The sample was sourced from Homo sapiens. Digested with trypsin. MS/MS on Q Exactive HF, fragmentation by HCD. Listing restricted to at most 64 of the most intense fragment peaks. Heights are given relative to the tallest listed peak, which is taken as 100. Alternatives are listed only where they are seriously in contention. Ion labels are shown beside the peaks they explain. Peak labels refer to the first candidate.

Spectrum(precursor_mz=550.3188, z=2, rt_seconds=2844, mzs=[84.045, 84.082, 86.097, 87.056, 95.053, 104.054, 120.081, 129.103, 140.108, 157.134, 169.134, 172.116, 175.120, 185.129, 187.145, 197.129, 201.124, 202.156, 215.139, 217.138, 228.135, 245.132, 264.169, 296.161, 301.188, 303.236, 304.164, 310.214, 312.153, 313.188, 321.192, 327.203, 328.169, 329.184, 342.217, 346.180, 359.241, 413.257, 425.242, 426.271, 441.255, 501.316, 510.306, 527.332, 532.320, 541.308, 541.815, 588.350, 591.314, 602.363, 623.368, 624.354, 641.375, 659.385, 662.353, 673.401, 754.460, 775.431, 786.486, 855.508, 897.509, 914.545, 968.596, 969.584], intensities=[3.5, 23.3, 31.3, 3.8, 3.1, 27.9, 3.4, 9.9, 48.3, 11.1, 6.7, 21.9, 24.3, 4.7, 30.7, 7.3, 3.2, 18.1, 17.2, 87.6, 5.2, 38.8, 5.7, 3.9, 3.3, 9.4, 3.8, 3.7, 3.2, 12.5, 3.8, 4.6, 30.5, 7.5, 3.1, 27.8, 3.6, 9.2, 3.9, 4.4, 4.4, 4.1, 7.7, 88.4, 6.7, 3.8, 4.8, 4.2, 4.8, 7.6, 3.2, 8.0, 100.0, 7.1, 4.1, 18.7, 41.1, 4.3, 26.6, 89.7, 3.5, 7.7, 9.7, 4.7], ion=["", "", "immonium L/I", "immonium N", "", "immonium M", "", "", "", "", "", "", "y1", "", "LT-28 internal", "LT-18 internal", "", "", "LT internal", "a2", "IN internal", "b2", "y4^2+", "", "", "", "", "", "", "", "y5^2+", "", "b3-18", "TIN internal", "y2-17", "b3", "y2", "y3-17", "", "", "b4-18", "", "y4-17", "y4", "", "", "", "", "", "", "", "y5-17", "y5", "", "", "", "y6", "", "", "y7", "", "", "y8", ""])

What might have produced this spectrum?
1) MLTINPAK(+56.03)R - fairly high, 90%

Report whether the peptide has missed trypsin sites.
There are none.

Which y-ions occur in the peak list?
y1, y2, y4, y5, y6, y7 and y8.